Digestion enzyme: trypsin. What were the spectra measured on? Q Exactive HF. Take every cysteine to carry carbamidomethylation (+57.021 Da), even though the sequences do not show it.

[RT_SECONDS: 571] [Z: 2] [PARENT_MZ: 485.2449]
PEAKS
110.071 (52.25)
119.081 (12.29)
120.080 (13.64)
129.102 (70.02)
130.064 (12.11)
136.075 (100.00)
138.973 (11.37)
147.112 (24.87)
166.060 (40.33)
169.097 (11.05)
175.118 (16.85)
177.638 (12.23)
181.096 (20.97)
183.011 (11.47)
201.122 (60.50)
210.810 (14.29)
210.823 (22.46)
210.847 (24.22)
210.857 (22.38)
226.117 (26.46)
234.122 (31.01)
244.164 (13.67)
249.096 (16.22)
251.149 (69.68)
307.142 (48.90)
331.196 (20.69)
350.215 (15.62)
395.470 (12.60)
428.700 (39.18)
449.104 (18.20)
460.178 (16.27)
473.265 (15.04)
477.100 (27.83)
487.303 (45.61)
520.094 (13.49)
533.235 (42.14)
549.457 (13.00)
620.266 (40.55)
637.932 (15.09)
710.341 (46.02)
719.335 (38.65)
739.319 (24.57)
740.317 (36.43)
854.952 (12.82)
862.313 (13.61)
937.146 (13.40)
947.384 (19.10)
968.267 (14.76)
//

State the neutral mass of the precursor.
Taking the proton mass 1.00728 off the m/z and then multiplying by 2 gives 968.475 Da.

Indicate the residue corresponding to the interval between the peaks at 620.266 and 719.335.
They sit 99.069 apart, and that matches valine (V) (residue mass 99.068).

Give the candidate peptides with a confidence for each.
IHVSPECK
How sure: 0.99
Other contenders: n/a

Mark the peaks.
[(129.102, "y_1-H2O"), (251.149, "b_2"), (110.071, "H immonium"), (307.142, "y_2"), (533.235, "y_4"), (620.266, "y_5"), (428.700, "y_7 2+"), (719.335, "y_6"), (147.112, "y_1"), (350.215, "b_3")]

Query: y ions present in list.
y1, y2, y4, y5, y6 and y7.

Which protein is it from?
Guanylate cyclase (LOC116296150, A0A6P8HXB2, Actinia tenebrosa), residues 1005 to 1012; it is shared, with other genes numbering 1.

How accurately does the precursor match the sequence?
The theoretical value, m/z 485.2448, yields a relative error of +0.3 ppm.